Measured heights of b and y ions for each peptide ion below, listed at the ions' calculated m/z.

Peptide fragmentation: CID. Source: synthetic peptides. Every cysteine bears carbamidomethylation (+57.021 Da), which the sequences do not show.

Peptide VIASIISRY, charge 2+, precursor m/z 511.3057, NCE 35
pic 182.0812 / 41 "y1"
pic 213.1598 / 22 "b2"
pic 269.6528 / 8 "y4^2"
pic 284.1969 / 11 "b3"
pic 338.1823 / 16 "y2"
pic 371.2289 / 11 "b4"
pic 405.2294 / 3 "y7^2"
pic 420.7687 / 100 "b8^2"
pic 425.2143 / 30 "y3"
pic 484.3130 / 27 "b5"
pic 538.2984 / 65 "y4"
pic 597.3970 / 14 "b6"
pic 651.3824 / 11 "y5"
pic 684.4291 / 24 "b7"
pic 738.4145 / 19 "y6"
pic 809.4516 / 57 "y7"
pic 840.5302 / 73 "b8"

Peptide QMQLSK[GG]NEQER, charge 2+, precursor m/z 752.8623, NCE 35
pic 260.1064 / 3 "b2"
pic 304.1616 / 12 "y2"
pic 388.1649 / 16 "b3"
pic 432.2201 / 34 "y3"
pic 459.2254 / 2 "y6^2"
pic 501.2490 / 7 "b4"
pic 502.7414 / 7 "y7^2"
pic 559.2834 / 19 "y8^2"
pic 561.2627 / 25 "y4"
pic 588.2810 / 5 "b5"
pic 623.3127 / 23 "y9^2"
pic 665.8065 / 1 "b10^2"
pic 675.3057 / 82 "y5"
pic 688.8330 / 15 "y10^2"
pic 830.4189 / 9 "b6"
pic 917.4435 / 36 "y6"
pic 944.4619 / 5 "b7"
pic 1004.4756 / 100 "y7"
pic 1073.5044 / 5 "b8"
pic 1117.5596 / 31 "y8"
pic 1201.5630 / 4 "b9"
pic 1245.6182 / 12 "y9"
pic 1330.6056 / 5 "b10"

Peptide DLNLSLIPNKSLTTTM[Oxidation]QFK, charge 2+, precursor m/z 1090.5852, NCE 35
pic 456.2453 / 2 "b4"
pic 543.2773 / 2 "b5"
pic 656.3614 / 9 "b6"
pic 657.8397 / 2 "y11^2"
pic 670.3229 / 2 "y5"
pic 706.3661 / 5 "y12^2"
pic 762.9081 / 4 "y13^2"
pic 769.4454 / 13 "b7"
pic 771.3705 / 4 "y6"
pic 819.4502 / 2 "y14^2"
pic 862.9662 / 4 "y15^2"
pic 872.4182 / 5 "y7"
pic 919.5082 / 4 "y16^2"
pic 976.5297 / 5 "y17^2"
pic 985.5023 / 4 "y8"
pic 1017.5325 / 4 "b18^2"
pic 1033.0718 / 13 "y18^2"
pic 1072.5343 / 13 "y9"
pic 1200.6293 / 2 "y10"
pic 1308.7522 / 4 "b12"
pic 1409.7998 / 2 "b13"
pic 1411.7250 / 100 "y12"
pic 1524.8091 / 11 "y13"
pic 1637.8931 / 2 "y14"
pic 1724.9252 / 4 "y15"